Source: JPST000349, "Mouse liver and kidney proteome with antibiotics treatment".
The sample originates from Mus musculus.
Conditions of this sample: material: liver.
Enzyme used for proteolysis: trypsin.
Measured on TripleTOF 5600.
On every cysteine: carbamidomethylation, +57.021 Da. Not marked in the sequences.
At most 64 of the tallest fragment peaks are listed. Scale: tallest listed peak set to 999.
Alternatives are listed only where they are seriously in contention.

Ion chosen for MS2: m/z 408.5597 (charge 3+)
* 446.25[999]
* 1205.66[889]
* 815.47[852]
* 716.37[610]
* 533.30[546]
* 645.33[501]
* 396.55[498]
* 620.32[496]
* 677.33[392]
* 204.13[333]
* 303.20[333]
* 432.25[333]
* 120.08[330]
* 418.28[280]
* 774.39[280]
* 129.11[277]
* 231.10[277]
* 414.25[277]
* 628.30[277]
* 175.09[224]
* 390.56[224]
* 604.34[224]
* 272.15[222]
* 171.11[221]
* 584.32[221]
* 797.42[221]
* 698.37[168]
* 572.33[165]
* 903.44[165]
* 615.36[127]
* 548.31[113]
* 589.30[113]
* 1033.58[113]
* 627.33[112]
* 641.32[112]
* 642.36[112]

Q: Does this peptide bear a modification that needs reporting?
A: None.

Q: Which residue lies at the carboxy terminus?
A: K, lysine.

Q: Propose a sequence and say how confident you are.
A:
1) KIGFTGSTEVGK (almost certain)

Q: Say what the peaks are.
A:
immonium F 120.08
y2 204.13
y3 303.20
y4 432.25
y5 533.30
b6 604.34
y6 620.32
y7 677.33
b9-H2O 903.44

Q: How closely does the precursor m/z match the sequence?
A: The deviation from the calculated m/z of 408.5592 is +1.2 ppm.

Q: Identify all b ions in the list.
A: b6.

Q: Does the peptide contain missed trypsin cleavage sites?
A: 1 missed: after K1.

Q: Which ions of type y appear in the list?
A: y2, y3, y4, y5, y6 and y7.